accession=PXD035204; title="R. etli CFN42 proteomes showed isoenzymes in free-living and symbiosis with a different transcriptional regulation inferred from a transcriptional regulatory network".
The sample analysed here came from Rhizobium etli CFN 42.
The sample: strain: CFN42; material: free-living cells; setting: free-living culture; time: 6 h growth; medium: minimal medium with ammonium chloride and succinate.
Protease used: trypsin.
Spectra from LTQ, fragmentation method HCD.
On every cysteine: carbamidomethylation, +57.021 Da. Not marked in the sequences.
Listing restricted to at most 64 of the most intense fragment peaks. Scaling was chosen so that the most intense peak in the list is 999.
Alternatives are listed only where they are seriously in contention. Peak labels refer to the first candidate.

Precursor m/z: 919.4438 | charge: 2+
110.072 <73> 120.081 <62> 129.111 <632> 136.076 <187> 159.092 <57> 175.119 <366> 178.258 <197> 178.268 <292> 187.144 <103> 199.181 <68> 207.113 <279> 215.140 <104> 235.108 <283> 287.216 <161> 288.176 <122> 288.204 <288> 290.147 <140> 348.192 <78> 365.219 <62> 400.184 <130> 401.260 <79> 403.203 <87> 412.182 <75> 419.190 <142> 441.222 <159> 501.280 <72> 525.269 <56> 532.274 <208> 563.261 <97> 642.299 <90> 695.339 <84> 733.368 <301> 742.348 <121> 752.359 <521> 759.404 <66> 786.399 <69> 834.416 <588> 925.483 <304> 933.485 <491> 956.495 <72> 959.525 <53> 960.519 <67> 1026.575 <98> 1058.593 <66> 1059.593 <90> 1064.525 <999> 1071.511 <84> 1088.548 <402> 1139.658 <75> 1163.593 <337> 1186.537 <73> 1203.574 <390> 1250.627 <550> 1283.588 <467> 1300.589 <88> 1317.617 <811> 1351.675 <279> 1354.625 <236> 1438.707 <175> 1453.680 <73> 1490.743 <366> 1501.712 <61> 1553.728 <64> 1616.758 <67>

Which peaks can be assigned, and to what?
m/z 175.119: y1
m/z 288.204: y2
m/z 563.261: y4
m/z 733.368: y6
m/z 834.416: y7
m/z 933.485: y8
m/z 1064.525: y9
m/z 1163.593: y10
m/z 1250.627: y11
m/z 1351.675: y12
m/z 1438.707: y13
m/z 1553.728: y14
m/z 400.184: b4

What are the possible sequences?
LGNDSTSVMVTGLCDLR (firm)

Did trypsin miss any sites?
None were missed.

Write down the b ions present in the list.
b4.

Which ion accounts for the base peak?
m/z 1064.525 corresponds to y9, i.e. the last 9 residues (MVTGLCDLR), charge 1+.

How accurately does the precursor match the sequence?
With a calculated m/z of 919.4428, the error comes to +1.1 ppm.